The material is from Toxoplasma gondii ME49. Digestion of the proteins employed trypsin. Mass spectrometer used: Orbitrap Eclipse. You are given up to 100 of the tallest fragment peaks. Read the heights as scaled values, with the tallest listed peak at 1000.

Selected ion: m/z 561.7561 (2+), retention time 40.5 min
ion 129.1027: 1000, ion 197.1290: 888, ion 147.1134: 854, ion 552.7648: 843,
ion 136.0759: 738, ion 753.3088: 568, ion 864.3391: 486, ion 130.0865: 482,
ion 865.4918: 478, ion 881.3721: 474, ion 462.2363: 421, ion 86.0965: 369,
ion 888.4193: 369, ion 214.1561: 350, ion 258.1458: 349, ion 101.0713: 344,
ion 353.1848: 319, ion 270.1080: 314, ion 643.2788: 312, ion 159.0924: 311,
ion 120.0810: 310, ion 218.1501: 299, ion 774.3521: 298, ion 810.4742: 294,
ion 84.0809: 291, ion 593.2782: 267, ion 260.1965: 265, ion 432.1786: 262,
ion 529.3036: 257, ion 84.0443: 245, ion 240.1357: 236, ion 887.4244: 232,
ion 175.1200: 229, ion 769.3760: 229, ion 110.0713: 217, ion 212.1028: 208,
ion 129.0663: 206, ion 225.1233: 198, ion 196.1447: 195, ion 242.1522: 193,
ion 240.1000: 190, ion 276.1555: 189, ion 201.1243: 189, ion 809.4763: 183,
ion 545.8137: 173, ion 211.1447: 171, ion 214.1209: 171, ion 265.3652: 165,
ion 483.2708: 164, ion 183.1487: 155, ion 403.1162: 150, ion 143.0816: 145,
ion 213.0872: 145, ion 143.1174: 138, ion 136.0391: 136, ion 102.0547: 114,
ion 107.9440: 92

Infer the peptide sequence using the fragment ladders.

The precursor, m/z 561.7561 with charge state 2+, has neutral mass 1121.498 Da.

y ladder, starting at 19.018 for water plus a proton, read from the C-terminus:
y1 147.1134: +128.0956 = K
y2 276.1555: +129.0421 = E
y3 462.2363: +186.0808 = W
y4 593.2782: +131.0419 = M
y5 753.3088: +160.0306 = C(+57.02)
y6 881.3721: +128.0633 = Q
Between the last y ion and the whole peptide (MH+): 241.13 = a gap, perhaps L/I + Q

Together the steps give <241.13>QC(cam)MWEK, with each open stretch written as its mass.

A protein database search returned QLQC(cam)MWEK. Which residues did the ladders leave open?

241.13 Da is QL, whose residues add up to 241.143.
Peptide mass: 1121.500 Da (calculated).

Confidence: 0.99
Ions assigned: 129.1027 [y1-H2O]; 147.1134 [y1]; 753.3088 [y5]; 864.3391 [y6-NH3]; 130.0865 [y1-NH3]; 881.3721 [y6]; 462.2363 [y3]; 86.0965 [Imm-L/I]; 214.1561 [a2]; 258.1458 [y2-H2O]; 101.0713 [a1]; 353.1848 [b3-NH3]; 159.0924 [Imm-W]; 84.0809 [Imm-K-NH3]; 593.2782 [y4]; 432.1786 [y6-H2O²⁺]; 84.0443 [Imm-E-H2O]; 225.1233 [b2-NH3]; 242.1522 [b2]; 276.1555 [y2]; 102.0547 [Imm-E]